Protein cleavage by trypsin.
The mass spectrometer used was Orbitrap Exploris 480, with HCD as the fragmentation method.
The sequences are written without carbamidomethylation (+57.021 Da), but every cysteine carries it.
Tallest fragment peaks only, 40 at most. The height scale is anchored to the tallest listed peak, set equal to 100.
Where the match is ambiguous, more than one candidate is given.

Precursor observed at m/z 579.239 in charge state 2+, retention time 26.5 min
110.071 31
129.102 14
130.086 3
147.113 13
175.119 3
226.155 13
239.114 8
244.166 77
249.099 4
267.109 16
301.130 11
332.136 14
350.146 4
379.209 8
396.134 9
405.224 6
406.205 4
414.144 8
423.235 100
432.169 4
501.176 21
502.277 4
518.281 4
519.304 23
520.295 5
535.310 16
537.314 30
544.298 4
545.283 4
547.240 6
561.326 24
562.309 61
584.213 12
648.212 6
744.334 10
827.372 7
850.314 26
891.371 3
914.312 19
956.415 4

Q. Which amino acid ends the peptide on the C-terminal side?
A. K, lysine.

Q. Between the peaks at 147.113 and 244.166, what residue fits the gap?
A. The separation is 97.053, consistent with proline (P) at residue mass 97.053.

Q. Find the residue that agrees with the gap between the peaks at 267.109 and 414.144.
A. A residue mass of 147.035, that of methionine (M) with oxidation, matches the observed gap of 147.035.

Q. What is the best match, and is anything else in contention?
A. HEM(ox)PCQDPK
Est. probability: 0.99
Runners-up: none found

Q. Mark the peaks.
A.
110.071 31 imm(H)
129.102 14 y1-H2O
130.086 3 y1-NH3
147.113 13 y1
175.119 3 none
226.155 13 y2-H2O
239.114 8 a2
244.166 77 y2
249.099 4 b2-H2O
267.109 16 b2
301.130 11 none
332.136 14 none
350.146 4 b3-CH4SO
379.209 8 none
396.134 9 b3-H2O
405.224 6 none
406.205 4 none
414.144 8 b3
423.235 100 none
432.169 4 none
501.176 21 internal PCQD
502.277 4 none
518.281 4 none
519.304 23 none
520.295 5 none
535.310 16 none
537.314 30 none
544.298 4 none
545.283 4 none
547.240 6 parent-CH4SO++
561.326 24 none
562.309 61 none
584.213 12 none
648.212 6 none
744.334 10 y6
827.372 7 y7-CH4SO
850.314 26 b7-CH4SO
891.371 3 y7
914.312 19 b7
956.415 4 y8-CH4SO

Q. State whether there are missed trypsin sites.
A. Count: 0.

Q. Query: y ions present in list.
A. y1, y2, y6 and y7.